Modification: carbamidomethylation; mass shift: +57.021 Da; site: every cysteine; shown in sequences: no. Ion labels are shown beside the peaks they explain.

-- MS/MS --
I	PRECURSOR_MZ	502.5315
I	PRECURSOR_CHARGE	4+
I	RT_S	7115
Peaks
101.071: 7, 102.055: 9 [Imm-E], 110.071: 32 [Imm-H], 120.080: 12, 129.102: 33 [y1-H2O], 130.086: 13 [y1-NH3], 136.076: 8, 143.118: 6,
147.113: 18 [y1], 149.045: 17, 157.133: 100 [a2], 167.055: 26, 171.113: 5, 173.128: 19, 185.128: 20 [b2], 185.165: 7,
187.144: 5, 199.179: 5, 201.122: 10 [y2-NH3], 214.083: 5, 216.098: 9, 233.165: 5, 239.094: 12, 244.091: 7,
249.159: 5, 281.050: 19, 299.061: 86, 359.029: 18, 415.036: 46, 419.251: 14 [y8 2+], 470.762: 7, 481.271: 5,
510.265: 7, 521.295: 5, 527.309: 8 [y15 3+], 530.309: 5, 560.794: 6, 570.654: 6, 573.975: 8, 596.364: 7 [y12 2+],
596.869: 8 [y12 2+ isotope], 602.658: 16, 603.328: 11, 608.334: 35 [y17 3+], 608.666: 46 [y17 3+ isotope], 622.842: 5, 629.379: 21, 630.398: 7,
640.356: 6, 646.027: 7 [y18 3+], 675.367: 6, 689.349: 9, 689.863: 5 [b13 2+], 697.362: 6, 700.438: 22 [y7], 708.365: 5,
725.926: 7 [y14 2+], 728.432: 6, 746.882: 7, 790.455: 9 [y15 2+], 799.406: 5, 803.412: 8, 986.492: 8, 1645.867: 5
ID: AINEEMKIAAVHAIANLAK
Probability: 99%
Other candidates: n/a
Molecular formula: C88H151N25O26S; Theoretical neutral mass: 2006.0983 Da; Error: -0.7 ppm; Bonds covered: 9 of 18; Neutral mass: 2006.097 Da

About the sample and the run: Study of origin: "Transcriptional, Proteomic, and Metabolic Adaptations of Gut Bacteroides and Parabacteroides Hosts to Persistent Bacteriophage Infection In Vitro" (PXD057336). Cleavage enzyme: trypsin. Mass spectrometer Orbitrap Exploris 480, fragmentation HCD.